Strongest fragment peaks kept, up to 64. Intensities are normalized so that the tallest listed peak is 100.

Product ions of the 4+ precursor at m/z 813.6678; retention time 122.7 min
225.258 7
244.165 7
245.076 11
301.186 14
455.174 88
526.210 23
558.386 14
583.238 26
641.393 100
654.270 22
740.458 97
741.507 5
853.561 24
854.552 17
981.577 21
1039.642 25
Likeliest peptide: [Gln->pyro-Glu]-QVEDAGAQFVAAPVFGAPAM[Oxidation]ADAGQLVGVLAGPK - 0.90
Share of listed intensity explained: 82%
Cleavages seen: 9 of 33
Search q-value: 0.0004
Stretches of unproven order: Q1-D4, Q8-Q25, G28-A31, P33-K34
Marked peaks: 244.17 y2 | 245.08 int ED | 301.19 y3 | 455.17 b4 | 526.21 b5 | 583.24 b6 | 641.39 y7 | 654.27 b7 | 740.46 y8 | 853.56 y9

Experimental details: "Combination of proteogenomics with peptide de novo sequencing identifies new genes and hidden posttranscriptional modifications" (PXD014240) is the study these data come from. The sample was obtained from Sordaria macrospora. The sample: strain: R19027 (wild type); genotype: wild type; genome: PRJNA391581; material: mycelium; time: 7 days; medium: BMM liquid medium; method: trypsin digestion, pH 8. Digestion: trypsin.